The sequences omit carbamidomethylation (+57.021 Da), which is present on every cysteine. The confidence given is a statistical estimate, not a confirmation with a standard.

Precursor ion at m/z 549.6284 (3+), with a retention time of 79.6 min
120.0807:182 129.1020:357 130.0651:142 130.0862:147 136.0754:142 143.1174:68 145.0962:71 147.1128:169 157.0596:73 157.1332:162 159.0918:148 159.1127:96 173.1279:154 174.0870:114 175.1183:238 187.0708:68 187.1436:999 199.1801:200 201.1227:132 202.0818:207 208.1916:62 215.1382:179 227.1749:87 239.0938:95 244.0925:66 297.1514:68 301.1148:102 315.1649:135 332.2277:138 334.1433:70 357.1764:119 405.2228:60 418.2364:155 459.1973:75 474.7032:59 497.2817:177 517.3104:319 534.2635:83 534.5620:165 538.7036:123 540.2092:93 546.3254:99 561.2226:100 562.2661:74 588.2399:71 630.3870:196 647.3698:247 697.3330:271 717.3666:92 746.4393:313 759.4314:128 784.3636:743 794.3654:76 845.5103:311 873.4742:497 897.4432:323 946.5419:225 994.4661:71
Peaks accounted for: 147.1128 -> y1+, 332.2277 -> y3+, 546.3254 -> y5+, 647.3698 -> y6+, 746.4393 -> y7+, 845.5103 -> y8+, 946.5419 -> y9+, 215.1382 -> b2+, 129.1020 -> y1-H2O+, 130.0862 -> y1-NH3+, 784.3636 -> b7-H2O+, 187.1436 -> a2+, 301.1148 -> int(ADN), 159.0918 -> immonium W
Assignment: TLADNWTVVTVDGKK
Reliability: high, 99%
Could also be: nothing close
Precursor mass error: -2.5 ppm; Intensity explained: 41%; Backbone bonds with an ion: 8 of 14; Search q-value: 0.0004; Species: Bacillus atrophaeus; Order taken from the database: T1-L2, A3-W6, V11-D12, G13-K14
Likely interfering peptide: LLNEIVATAR, charge 2, m/z 550.33; its peaks: 175.1183 -> y1+, 227.1749 -> b2+, 418.2364 -> y4+, 517.3104 -> y5+, 630.3870 -> y6+, 759.4314 -> y7+, 873.4742 -> y8+

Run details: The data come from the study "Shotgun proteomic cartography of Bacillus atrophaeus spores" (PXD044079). The origin of the sample is Bacillus atrophaeus ATCC 9372. Sample details: strain: ATCC 9372; material: spores; extract: SDS-PAGE single band, trypsin digest. Peptides were generated by digestion with trypsin. Run on Q Exactive HF.